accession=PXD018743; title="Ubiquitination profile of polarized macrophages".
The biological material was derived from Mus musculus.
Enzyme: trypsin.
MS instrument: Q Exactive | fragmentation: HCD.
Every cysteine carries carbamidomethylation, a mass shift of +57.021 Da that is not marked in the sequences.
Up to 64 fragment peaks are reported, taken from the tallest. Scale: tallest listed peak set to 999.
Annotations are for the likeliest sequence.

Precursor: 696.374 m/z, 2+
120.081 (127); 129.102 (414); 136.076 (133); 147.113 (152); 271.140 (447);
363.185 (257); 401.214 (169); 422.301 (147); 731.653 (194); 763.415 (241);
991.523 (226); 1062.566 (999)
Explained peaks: 147.113 (y1); 363.185 (y3); 763.415 (y7); 991.523 (y9); 1062.566 (y10); 401.214 (b3); 129.102 (y1-H2O)
Interpretation: SK[GG]AEVSSLISEK
Probability: 90%
Calculated mass: 1390.7304 Da
Protein's organism: Mus musculus
Precursor neutral mass: 1390.733 Da
Order not fixed by the main ion series: S1-K2, E4-V5, S6-I9, S10-E11